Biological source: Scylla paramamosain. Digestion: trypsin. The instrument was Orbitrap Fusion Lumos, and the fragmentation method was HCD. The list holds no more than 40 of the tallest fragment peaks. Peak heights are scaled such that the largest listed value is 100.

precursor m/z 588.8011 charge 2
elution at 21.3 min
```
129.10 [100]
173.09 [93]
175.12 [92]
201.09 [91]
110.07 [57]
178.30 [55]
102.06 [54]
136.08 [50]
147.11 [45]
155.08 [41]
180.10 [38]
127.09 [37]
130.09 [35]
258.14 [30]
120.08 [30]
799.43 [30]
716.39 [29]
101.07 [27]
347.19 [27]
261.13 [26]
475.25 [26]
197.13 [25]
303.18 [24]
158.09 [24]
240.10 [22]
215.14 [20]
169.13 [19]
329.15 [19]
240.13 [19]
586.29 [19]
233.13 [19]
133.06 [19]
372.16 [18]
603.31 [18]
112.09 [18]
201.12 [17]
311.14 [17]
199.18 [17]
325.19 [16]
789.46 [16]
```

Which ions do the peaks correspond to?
{"y1": 147.11, "y3": 347.19, "y4": 475.25, "y5": 603.31, "y6": 716.39, "b2": 201.09, "y1-H2O": 129.10, "y1-NH3": 130.09, "y2-H2O": 258.14, "y5-NH3": 586.29, "y7-CH4SO": 799.43, "a2": 173.09, "internal QAE-H2O": 311.14, "internal QAE": 329.15, "Q immonium": 101.07, "E immonium": 102.06}

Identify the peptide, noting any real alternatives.
AEIM(ox)LQQAEK
Probability correct: 0.99

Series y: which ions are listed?
y1, y3, y4, y5 and y6.

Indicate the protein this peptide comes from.
Plastin-2 (O3P69_006362, A0AAW0U5A9), residues 358 to 367.